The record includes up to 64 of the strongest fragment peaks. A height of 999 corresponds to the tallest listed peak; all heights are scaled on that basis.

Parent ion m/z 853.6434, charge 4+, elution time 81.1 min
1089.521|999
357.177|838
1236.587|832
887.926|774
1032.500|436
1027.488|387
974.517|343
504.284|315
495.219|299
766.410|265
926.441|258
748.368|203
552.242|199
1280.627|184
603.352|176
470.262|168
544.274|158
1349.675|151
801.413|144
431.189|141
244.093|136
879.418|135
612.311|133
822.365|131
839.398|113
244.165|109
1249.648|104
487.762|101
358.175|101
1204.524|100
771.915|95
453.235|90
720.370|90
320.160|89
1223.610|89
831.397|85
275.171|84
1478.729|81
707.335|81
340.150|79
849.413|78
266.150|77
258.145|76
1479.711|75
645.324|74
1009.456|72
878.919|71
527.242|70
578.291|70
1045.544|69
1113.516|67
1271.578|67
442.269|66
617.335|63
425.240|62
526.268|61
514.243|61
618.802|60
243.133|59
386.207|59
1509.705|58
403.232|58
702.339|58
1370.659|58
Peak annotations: 275.171 (y2 +QK); 403.232 (y3 +Q); 504.284 (y4 +T); 603.352 (y5 +V); 766.410 (y6 +Y); 926.441 (y7 +C(+57.02)); 1027.488 (y8 +T); 514.243 (y8^2); 1223.610 (y10 +PV); 612.311 (y10^2); 1280.627 (y11 +G); 431.189 (b5); 544.274 (b6 +I); 645.324 (b7 +T); 702.339 (b8 +G); 801.413 (b9 +V); 1204.524 (b12 +ENC(+57.02)); 258.145 (y2-NH3); 386.207 (y3-NH3); 1349.675 (y12-H2O); 831.397 (y16-H2O^2); 526.268 (b6-H2O); 527.242 (b6-NH3); 266.150 (APP internal); 358.175 (TQQ internal)
Potential peptides:
- ASSNAITGVENC(+57.02)ISC(+57.02)APPTGGSGPVTC(+57.02)YVTQQK [90%]
PTMs: carbamidomethylation on C12, carbamidomethylation on C15 and carbamidomethylation on C27
Chemical formula: C140H227N41O52S3
Monoisotopic mass: 3410.5541 Da
Matched intensity: 31%
Cleavages seen: 15 of 32
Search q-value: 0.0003
Species: Giardia intestinalis
Precursor neutral mass: 3410.544 Da

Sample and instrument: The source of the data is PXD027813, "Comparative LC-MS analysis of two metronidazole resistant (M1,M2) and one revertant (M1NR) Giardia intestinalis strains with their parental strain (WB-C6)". Material from Giardia lamblia ATCC 50803 was analysed. Recorded for this sample: material: trophozoite cells; medium: TYI-S-33; strain: WB-C6; genotype: parental, metronidazole sensitive. The digest was prepared with trypsin. Instrument and fragmentation method: Q Exactive Plus, HCD.